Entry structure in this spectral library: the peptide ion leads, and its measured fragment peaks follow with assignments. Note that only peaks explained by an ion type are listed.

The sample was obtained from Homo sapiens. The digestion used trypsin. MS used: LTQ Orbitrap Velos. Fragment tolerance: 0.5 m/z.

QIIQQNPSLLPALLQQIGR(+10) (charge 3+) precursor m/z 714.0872
    242.1[12] y2 or b2
    355.2[12] y3 or b3
    483.3[21] y4 or b4
    503.1[100] y9++ or b9-H2O++
    512.0[16] b9++
    560.0[18] y10++
    568.6[30] b10++
    611.4[30] y5 or b5
    652.6[20] b12++
    700.1[13] b13-H2O++ or y13-NH3++
    724.5[21] y6
    765.7[25] y14++ or b14++
    978.9[15] b18++
    1005.6[69] y9
    1006.6[74] y18++
    1022.5[23] b9
    1135.7[27] b10
Reliability: very strong

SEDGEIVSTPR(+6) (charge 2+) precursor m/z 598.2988
    217.0[11] b2
    278.2[17] y2
    332.1[7] b3
    379.2[30] y3
    404.3[6] y7++
    466.3[78] y4
    490.4[13] y9++
    500.2[24] b5-H2O
    518.2[24] b5
    565.3[100] y5
    613.2[22] b6-H2O
    631.2[34] b6
    678.4[58] y6
    702.3[6] a7
    712.3[24] b7-H2O
    730.3[46] b7
    799.3[11] b8-H2O
    807.4[8] y7
    817.3[23] b8
    864.4[16] y8
    900.3[10] b9-H2O
    918.3[15] b9
    979.5[48] y9
Reliability: very strong